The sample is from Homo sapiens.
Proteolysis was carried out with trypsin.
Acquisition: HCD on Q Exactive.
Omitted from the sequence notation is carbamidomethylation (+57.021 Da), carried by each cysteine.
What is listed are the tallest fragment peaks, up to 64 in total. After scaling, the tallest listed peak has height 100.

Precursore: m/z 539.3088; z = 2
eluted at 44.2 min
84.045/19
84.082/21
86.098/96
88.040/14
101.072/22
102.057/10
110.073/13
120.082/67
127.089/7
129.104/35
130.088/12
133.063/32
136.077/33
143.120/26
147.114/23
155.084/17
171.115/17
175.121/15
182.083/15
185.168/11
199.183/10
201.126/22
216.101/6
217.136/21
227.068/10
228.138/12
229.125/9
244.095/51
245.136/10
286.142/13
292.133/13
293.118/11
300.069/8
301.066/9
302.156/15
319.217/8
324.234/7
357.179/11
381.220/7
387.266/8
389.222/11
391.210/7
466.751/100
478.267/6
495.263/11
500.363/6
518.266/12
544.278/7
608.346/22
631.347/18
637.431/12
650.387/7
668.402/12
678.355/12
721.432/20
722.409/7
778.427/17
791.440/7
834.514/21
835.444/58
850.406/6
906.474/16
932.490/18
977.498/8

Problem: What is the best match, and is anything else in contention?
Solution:
1) DQLLLNYAK, probability 99%

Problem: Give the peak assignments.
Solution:
y1 +K 147.114
y3 +YA 381.220
y4 +N 495.263
y5 +L 608.346
y6 +L 721.432
y7 +L 834.514
b2 +DQ 244.095
b3 +L 357.179
y1-H2O 129.104
y1-NH3 130.088
y2-NH3 201.126
b2-NH3 227.068
a1 88.040
a2 216.101
imm Q-NH3 84.045
imm K-NH3 84.082
imm L/I 86.098
imm Q 101.072
imm Y 136.077